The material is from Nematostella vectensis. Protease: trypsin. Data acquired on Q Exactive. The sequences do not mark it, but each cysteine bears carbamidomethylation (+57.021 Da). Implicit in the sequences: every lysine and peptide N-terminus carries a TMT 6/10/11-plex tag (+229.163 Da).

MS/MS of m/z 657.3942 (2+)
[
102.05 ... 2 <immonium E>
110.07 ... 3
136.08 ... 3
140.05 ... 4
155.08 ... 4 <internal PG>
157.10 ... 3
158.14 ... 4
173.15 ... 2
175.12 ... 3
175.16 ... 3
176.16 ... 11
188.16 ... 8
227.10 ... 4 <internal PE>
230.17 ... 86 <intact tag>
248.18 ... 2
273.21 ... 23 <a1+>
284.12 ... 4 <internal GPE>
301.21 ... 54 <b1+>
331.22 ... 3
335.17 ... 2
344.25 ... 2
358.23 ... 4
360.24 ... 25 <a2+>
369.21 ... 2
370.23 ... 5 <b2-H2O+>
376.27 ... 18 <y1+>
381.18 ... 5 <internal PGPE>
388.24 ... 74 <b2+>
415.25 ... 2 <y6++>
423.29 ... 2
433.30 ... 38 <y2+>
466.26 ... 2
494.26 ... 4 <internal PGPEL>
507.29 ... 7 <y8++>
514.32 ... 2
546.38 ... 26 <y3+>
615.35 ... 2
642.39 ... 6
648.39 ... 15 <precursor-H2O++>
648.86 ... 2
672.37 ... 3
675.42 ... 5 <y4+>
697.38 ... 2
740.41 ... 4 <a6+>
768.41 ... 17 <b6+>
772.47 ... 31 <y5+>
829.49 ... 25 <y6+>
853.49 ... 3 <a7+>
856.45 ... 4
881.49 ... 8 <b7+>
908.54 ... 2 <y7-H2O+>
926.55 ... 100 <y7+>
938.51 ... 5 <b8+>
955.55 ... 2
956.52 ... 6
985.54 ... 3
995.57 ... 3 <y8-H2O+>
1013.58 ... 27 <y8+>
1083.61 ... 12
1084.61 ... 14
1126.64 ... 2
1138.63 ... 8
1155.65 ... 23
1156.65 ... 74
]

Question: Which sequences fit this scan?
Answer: ASPGPELGK
Conf.: confident, 99%